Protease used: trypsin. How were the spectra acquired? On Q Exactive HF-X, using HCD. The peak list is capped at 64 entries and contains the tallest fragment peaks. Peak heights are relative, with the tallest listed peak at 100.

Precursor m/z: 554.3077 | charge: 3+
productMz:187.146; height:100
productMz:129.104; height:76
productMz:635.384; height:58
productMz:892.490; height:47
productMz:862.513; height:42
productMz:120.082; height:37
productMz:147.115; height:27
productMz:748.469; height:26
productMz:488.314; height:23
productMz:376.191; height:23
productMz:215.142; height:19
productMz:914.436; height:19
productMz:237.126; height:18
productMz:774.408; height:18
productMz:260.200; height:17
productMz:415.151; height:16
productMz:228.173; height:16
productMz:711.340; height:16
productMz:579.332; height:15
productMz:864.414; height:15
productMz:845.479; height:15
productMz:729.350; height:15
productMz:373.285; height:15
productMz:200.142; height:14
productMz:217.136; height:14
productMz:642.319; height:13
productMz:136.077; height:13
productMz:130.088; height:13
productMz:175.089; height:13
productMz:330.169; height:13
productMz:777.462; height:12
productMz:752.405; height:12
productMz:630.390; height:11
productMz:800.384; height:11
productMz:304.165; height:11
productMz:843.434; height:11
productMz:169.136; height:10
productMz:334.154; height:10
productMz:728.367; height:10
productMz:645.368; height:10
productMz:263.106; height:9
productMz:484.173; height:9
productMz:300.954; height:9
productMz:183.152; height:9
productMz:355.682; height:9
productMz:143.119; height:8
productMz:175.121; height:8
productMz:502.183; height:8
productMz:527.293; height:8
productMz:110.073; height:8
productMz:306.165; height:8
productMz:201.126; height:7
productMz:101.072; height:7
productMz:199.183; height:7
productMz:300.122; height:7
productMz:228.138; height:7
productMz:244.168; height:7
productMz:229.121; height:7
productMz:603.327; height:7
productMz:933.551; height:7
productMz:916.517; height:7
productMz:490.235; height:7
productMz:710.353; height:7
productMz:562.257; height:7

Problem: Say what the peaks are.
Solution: 147.115 is y1 +K; 260.200 is y2 +I; 373.285 is y3 +L; 187.146 is y3²⁺; 488.314 is y4 +D; 635.384 is y5 +F; 748.469 is y6 +L; 862.513 is y7 +N; 933.551 is y8 +A; 228.173 is b2 +KV; 527.293 is b5 +PSD; 728.367 is b7 +NS; 129.104 is y1-H2O; 130.088 is y1-NH3; 845.479 is y7-NH3; 916.517 is y8-NH3; 710.353 is b7-H2O; 711.340 is b7-NH3; 355.682 is b7-H2O²⁺; 200.142 is int NL-CO; 201.126 is int DL-CO; 228.138 is int NL; 229.121 is int DL; 263.106 is int FD; 300.122 is int PSD; 376.191 is int LFD; 490.235 is int NLFD; 120.082 is immonium F

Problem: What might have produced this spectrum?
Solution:
1. KVPSDNSANLFDLIK	secure

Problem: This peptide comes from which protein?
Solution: PTS system mannose-specific EIIAB component (C122C_1463, A0ABP2B7J4, Leuconostoc gasicomitatum), residues 297 to 311 (not unique: other genes encoding it, 1).

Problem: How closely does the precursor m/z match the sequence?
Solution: The calculated m/z equals 554.3017; accordingly, the error equals +10.9 ppm.